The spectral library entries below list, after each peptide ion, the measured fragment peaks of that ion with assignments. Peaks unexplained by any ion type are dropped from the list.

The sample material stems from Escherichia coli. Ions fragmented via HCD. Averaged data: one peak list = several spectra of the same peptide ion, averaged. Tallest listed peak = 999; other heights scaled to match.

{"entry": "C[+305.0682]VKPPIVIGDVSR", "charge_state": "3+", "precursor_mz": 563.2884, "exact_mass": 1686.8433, "peaks": [[175.119, 204, "y1+"], [361.220, 281, "y3+"], [476.246, 144, "y4+"], [526.809, 218, "y10++"], [533.268, 999, "y5+"], [646.352, 699, "y6+"], [745.421, 373, "y7+"], [955.557, 83, "y9+"], [1052.609, 116, "y10+"]]}
Probability: 99%